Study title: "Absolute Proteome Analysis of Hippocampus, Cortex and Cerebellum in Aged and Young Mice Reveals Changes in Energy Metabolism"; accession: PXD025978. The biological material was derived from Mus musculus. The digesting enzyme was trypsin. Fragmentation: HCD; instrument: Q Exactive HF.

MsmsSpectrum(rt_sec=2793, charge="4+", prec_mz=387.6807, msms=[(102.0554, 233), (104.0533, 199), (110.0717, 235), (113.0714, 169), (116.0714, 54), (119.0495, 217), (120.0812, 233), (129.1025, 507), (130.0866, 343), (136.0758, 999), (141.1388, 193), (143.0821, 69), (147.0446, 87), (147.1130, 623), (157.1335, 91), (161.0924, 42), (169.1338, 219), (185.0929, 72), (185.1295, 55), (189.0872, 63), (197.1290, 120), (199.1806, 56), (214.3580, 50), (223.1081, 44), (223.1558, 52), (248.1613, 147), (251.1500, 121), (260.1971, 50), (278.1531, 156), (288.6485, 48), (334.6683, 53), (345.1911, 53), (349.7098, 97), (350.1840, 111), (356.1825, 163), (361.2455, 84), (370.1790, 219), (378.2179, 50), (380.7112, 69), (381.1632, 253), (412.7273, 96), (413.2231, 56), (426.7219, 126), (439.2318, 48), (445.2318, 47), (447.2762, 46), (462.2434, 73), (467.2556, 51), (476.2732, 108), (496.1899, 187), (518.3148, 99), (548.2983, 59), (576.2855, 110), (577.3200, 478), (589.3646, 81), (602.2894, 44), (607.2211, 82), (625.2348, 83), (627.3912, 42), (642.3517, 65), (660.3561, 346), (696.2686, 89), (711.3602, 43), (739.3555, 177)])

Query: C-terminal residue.
K (lysine).

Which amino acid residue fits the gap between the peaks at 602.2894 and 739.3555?
With a residue mass of 137.0589, histidine (H) matches the gap of 137.0661.

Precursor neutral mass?
First m/z − 1.00728, then × 4: 1546.694 Da.

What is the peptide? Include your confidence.
YSTHLHLAEDCMK (confident, 99%)

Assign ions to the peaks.
147.11	y1
278.15	y2
381.16	y3
496.19	y4
625.23	y5
696.27	y6
602.29	b5
739.36	b6
370.18	b6^2+
426.72	b7^2+
462.24	b8^2+
129.10	y1-H2O
130.09	y1-NH3
607.22	y5-H2O
223.11	a2
711.36	a6
157.13	int(LA-CO)
161.09	int(ST-CO)
185.13	int(LA)
189.09	int(ST)
223.16	int(HL-CO)
251.15	int(HL)
439.23	int(STHL)
102.06	E immonium
104.05	M immonium
110.07	H immonium
136.08	Y immonium

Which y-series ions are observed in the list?
y1, y2, y3, y4, y5 and y6.